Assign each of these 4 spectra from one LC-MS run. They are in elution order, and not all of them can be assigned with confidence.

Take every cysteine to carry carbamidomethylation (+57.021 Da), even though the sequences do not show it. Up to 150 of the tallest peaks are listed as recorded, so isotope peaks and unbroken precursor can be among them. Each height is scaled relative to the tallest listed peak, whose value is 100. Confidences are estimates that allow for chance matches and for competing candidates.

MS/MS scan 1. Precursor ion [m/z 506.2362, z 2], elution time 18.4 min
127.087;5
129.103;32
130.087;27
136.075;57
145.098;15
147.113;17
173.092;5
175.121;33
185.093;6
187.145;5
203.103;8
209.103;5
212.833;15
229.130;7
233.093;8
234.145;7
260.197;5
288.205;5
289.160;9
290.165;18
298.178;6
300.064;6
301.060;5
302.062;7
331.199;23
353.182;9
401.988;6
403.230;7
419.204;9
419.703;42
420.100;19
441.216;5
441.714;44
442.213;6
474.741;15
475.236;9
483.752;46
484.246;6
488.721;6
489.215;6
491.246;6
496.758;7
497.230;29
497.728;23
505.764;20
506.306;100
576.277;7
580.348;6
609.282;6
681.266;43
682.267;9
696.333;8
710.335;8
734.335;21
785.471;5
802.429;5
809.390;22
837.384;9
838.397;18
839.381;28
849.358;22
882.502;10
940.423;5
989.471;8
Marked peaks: 129.103 is y1-H2O | 130.087 is y1-NH3 | 145.098 is a2 | 147.113 is y1 | 173.092 is b2 | 234.145 is y2 | 331.199 is y3 | 497.230 is p-H2O 2+ | 497.728 is p-H2O 2+ 13C | 681.266 is b6 | 682.267 is b6 13C | 710.335 is y6 | 839.381 is y7 | 940.423 is y8
Assignment: ATEELDPSK and a sodium ion in place of a proton (+21.982 Da), position not fixed by the fragments
ID confidence: 90%
Precursor neutral mass: 1010.458 Da

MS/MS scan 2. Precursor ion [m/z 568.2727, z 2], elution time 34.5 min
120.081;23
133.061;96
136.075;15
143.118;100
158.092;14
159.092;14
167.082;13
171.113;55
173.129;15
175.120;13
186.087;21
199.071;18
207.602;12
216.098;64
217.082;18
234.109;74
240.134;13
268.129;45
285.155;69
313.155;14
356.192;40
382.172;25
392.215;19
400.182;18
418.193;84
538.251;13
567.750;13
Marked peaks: 120.081 is imm(F) | 133.061 is y1 | 143.118 is a2 | 158.092 is int(NA-CO) | 171.113 is b2 | 186.087 is int(NA) | 216.098 is y2-H2O | 217.082 is y2-NH3 | 234.109 is y2 | 268.129 is b3-NH3 | 285.155 is b3 | 356.192 is b4 | 400.182 is y4-H2O | 418.193 is y4
Assignment: AVNAFTNPSTN
ID confidence: 99%
Modifications: none
Bonds covered: 6 of 10
Precursor neutral mass: 1134.531 Da

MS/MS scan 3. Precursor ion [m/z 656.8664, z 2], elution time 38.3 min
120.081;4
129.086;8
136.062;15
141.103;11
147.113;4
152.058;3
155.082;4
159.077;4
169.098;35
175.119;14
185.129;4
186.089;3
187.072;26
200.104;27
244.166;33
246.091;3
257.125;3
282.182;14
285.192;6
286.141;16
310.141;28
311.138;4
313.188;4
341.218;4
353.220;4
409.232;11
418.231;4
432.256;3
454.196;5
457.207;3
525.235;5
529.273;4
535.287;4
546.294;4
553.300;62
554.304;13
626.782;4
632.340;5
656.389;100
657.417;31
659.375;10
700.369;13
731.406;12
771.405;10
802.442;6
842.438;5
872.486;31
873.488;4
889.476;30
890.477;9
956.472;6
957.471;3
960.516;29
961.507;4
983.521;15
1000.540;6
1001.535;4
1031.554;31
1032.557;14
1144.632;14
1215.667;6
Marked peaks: 141.103 is a2 | 169.098 is b2 | 175.119 is y1 | 282.182 is b3 | 353.220 is b4 | 432.256 is y4 | 632.340 is y6 | 731.406 is y7 | 802.442 is y8 | 889.476 is y9 | 890.477 is y9 13C | 960.516 is y10 | 1031.554 is y11 | 1032.557 is y11 13C | 1144.632 is y12 | 1215.667 is y13
Assignment: PAIAASAVAEGTVR
ID confidence: 99%
Modifications: none
Bonds covered: 10 of 13
Precursor neutral mass: 1311.718 Da

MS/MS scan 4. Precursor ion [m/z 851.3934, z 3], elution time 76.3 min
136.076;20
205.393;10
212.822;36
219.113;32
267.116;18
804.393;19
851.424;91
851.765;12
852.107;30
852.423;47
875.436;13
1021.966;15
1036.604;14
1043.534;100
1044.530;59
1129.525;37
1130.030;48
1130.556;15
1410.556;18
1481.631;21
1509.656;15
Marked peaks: 136.076 is imm(Y) | 267.116 is a2 | 804.393 is y7 | 875.436 is y8 | 1043.534 is y10 | 1044.530 is y10 13C | 1129.525 is y21 2+ | 1130.030 is y21 2+ 13C | 1410.556 is b12 | 1481.631 is a13 | 1509.656 is b13
Assignment: YMSEAYNMLVEGVPAAMIENAAR with a sodium ion in place of a proton (+21.982 Da); the site is not settled
ID confidence: 40%
Precursor neutral mass: 2551.158 Da

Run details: The sample was taken from Brucella abortus. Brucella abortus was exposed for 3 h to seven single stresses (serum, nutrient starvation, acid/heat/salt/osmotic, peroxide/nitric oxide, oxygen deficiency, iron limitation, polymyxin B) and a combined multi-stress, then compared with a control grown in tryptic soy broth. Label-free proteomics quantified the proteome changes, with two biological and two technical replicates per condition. Sample details: strain: 104-M; material: cells. Proteins were digested with trypsin. Spectrometer: Q Exactive.